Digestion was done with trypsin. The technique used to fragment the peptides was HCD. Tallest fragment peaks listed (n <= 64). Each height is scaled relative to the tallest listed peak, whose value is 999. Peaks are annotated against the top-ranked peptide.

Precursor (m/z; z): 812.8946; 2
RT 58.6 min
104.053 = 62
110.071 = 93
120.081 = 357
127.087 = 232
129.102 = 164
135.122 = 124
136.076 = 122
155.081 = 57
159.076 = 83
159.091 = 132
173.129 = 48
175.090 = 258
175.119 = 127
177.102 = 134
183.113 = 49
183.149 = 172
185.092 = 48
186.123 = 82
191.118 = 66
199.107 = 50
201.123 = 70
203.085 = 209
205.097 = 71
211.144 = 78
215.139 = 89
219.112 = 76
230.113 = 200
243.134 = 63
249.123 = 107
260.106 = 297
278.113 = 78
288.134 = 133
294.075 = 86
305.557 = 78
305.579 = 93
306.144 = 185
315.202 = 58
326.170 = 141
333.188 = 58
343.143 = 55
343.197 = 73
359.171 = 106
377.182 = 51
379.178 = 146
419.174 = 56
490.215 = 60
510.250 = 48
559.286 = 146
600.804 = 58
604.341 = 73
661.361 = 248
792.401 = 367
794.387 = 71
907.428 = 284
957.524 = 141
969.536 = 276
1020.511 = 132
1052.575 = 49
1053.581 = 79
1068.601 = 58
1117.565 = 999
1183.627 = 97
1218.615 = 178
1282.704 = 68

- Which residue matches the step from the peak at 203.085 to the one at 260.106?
  The gap comes to 57.021. The residue that fits is glycine (G), residue mass 57.021.

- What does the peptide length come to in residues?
  16 amino acid residues.

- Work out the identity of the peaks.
  175.119 y1 +R; 333.188 y3 +SA; 604.341 y6 +SLA; 661.361 y7 +G; 792.401 y8 +M; 907.428 y9 +D; 1020.511 y10 +L; 1117.565 y11 +P; 559.286 y11²⁺; 1218.615 y12 +T; 203.085 b2 +AM; 260.106 b3 +G; 600.804 y12-H2O²⁺; 490.215 b5-H2O; 175.090 a2; 159.076 AS internal; 173.129 SL-CO internal; 177.102 GF-CO internal; 183.113 SL-H2O internal; 183.149 PL-CO internal; 199.107 TP internal; 201.123 SL internal; 205.097 GF internal; 211.144 PL internal; 230.113 ASA internal; 249.123 FT internal; 288.134 GFT-H2O internal; 306.144 GFT internal; 326.170 PLD internal; 343.197 LASA internal; 104.053 immonium M; 120.081 immonium F

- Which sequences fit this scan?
  AMGFTPLDMGSLASAR [0.99]